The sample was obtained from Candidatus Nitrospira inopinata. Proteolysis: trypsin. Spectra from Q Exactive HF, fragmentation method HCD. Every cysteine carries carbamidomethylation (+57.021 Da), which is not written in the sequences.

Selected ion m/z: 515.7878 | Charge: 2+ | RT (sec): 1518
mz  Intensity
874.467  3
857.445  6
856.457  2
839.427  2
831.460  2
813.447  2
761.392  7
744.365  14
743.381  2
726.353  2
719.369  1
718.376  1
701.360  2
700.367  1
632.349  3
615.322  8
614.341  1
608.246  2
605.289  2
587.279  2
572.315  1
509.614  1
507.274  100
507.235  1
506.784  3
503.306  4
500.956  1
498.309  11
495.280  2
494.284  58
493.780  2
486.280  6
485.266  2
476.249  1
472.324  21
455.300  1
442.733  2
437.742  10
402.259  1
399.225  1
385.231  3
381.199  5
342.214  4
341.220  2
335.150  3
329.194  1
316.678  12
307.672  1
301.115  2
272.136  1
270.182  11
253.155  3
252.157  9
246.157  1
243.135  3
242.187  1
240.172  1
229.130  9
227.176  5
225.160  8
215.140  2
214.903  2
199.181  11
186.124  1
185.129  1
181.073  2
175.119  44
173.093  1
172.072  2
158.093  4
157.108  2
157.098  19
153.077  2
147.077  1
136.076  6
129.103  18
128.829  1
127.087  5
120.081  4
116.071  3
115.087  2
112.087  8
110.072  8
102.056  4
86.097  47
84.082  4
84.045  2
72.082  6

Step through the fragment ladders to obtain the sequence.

Since the precursor at m/z 515.7878 has charge 2+, its neutral mass is 1029.561 Da.

y ions, from the C-terminus, starting at water plus a proton (19.018):
y1 175.119: +156.101 = R
y3 402.259: +227.140 = a gap consistent with A + R, or L/I + N, or Q + V
y4 503.306: +101.047 = T
y5 632.349: +129.043 = E
y6 761.392: +129.043 = E
Beyond the last y ion, up to the whole peptide (MH+): 269.18 = a gap consistent with L/I + R

b series | from N-terminus | start H+ (1.007):
b(n) 157.098: +156.091 = a gap consistent with R, or G + V
b(n) 270.182: +113.084 = L/I
b(n) 399.225: +129.043 = E
b(n) 856.457: +457.232 = an open gap
From the final b ion to the full peptide (MH+, water subtracted): 156.10 = R

From these steps alone: [156.091]LEET[227.140]R. Mass does not tell L from I, so L stands for either.

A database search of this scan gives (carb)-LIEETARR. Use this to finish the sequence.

(carb)-L weighs 156.090, for the gap of 156.091.
AR weighs 227.138, for the gap of 227.140.
The peptide's calculated mass is 1029.557 Da.

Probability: 85%
Labelled peaks: {"175.119": "y1+", "402.259": "y3+", "503.306": "y4+", "252.157": "y4++", "632.349": "y5+", "316.678": "y5++", "761.392": "y6+", "381.199": "y6++", "437.742": "y7++", "157.098": "b1+", "270.182": "b2+", "399.225": "b3+", "856.457": "b7+", "157.108": "y1-H2O+", "158.093": "y1-NH3+", "385.231": "y3-NH3+", "486.280": "y4-NH3+", "614.341": "y5-H2O+", "615.322": "y5-NH3+", "307.672": "y5-H2O++", "743.381": "y6-H2O+", "744.365": "y6-NH3+", "857.445": "y7-NH3+", "839.427": "b7-NH3+", "129.103": "a1+", "242.187": "a2+", "506.784": "precursor-H2O++", "507.274": "precursor-NH3++", "173.093": "int. TA", "215.140": "int. IE-CO", "243.135": "int. IE", "329.194": "int. TAR", "84.045": "Imm-E-H2O", "86.097": "Imm-L/I", "102.056": "Imm-E", "112.087": "Imm-R-NH3"}